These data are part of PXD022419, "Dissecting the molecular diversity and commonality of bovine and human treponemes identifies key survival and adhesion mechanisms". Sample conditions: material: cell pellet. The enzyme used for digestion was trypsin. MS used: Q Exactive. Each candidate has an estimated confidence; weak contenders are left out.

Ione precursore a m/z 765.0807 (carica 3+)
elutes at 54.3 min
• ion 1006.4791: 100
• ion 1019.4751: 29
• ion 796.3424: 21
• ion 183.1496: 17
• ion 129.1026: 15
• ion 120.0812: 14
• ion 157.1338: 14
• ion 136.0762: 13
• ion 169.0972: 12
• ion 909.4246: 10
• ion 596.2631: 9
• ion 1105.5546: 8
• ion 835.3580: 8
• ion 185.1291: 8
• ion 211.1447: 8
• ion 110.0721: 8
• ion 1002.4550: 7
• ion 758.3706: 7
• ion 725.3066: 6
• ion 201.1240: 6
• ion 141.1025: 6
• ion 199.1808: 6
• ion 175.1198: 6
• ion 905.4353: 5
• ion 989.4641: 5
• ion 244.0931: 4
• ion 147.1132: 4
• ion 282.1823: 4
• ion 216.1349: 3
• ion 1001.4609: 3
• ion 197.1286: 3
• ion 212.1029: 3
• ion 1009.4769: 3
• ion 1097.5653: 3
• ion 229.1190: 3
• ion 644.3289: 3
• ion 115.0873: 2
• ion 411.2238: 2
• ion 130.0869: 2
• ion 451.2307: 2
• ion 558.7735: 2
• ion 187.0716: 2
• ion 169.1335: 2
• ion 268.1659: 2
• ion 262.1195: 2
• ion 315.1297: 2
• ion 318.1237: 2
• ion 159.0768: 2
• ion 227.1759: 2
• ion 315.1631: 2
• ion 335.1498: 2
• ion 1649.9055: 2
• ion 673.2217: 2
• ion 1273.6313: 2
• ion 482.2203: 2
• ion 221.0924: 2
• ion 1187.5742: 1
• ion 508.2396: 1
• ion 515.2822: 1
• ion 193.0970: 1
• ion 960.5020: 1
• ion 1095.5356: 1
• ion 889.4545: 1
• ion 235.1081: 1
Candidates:
1. DLTGKEPVVSAVHAGLEC[+57.0215]GLIK, 90%
Modified residues: carbamidomethylation on C18
Theoretical neutral mass: 2292.2148 Da
Precursor error: +2.4 ppm
Share of listed intensity explained: 10%
Bonds covered: 4 of 21
Neutral mass: 2292.220 Da
Fragment annotation: 129.1026 [y(1)-H2O]; 110.0721 [imm(H)]; 201.1240 [a(2)]; 147.1132 [y(1)]; 229.1190 [b(2)]; 644.3289 [b(6)]; 130.0869 [y(1)-NH3]; 1649.9055 [y(16)]; 515.2822 [b(5)]
Further peaks fit a co-eluting peptide: ALSKDQDFNPAVPLAENFC[+57.0215]R (3+), giving 175.1198 [y(1)]; 185.1291 [b(2)]; 335.1498 [y(2)]; 482.2203 [y(3)]; 596.2631 [y(4)]; 725.3066 [y(5)]; 758.3706 [b(7)]; 796.3424 [y(6)]; 905.4353 [b(8)]; 909.4246 [y(7)]; 1006.4791 [y(8)]; 1019.4751 [b(9)]; 1187.5742 [b(11)]; 1273.6313 [y(11)]